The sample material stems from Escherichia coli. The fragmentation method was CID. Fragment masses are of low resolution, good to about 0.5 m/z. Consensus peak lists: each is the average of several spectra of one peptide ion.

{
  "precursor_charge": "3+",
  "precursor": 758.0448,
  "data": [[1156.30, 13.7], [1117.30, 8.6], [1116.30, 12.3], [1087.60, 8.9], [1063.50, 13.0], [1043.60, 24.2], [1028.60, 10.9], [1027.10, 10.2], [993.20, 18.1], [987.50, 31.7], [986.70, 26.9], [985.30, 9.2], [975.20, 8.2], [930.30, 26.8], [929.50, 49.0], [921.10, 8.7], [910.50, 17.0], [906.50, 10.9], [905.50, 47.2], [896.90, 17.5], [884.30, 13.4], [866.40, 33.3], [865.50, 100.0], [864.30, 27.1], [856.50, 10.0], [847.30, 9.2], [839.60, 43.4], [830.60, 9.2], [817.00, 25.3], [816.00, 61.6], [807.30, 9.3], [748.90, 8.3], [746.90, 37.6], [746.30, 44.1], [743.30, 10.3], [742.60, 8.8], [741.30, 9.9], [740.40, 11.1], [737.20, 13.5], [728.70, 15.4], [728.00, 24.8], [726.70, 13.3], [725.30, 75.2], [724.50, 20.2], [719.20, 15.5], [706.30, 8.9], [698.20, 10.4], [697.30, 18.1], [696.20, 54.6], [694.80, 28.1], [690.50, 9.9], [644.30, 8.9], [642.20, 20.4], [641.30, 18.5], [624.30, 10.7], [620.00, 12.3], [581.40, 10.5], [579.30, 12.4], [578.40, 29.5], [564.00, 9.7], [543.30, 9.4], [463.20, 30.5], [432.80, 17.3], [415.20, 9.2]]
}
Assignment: VSLDKVIETMYETGKDMNAK [very high]
PTMs: none; Formula: C97H162N24O34S2; Bonds covered: 13 of 19; Taxon: Escherichia coli
Ions assigned:
m/z 463.20: y4
m/z 706.30: y6
m/z 864.30: y8
m/z 432.80: y8++
m/z 993.20: y9
m/z 1156.30: y10
m/z 644.30: y11++
m/z 694.80: y12++
m/z 816.00: y14++
m/z 865.50: y15++
m/z 929.50: y16++
m/z 1043.60: y18++
m/z 725.30: y19+++
m/z 415.20: b4
m/z 543.30: b5
m/z 642.20: b6
m/z 884.30: b8
m/z 905.50: b16++
m/z 1063.50: b19++
m/z 624.30: b6-H2O
m/z 746.30: b13-H2O++ or y7-NH3